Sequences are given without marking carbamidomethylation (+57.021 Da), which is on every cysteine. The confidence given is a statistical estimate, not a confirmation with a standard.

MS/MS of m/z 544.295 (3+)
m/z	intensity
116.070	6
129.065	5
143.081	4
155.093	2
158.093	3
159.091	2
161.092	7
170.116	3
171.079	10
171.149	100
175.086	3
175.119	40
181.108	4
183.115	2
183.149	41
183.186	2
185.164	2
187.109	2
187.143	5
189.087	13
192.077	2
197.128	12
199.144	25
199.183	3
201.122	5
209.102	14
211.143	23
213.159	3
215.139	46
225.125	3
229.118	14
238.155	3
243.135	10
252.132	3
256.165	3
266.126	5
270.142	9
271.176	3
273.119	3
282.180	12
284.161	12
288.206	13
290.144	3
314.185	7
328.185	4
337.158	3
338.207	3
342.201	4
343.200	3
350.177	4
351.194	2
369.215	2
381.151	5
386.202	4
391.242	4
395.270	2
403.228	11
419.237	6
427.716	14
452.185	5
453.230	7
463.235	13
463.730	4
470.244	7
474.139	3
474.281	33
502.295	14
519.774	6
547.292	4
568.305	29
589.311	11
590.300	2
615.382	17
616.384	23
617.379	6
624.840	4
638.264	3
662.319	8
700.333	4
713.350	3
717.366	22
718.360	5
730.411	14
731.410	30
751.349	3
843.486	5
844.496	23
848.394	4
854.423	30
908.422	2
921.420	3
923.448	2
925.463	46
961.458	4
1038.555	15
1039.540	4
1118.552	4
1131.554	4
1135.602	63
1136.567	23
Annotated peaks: no ion series assigned
Top hit: unknown
Neutral mass: 1629.863 Da

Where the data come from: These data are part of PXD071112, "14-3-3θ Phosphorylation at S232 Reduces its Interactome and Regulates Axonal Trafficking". The sample material stems from Mus musculus. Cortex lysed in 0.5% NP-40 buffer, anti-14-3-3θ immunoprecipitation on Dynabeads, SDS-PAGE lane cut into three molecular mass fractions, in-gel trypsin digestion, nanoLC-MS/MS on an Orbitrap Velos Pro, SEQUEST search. Sample conditions: material: cerebral cortex; genotype: 14-3-3θ S232A knock-in; sex: male; time: 3 months of age; extract: anti-14-3-3θ immunoprecipitation. The proteins had been digested by trypsin. Acquisition details: instrument LTQ Orbitrap Velos, fragmentation HCD.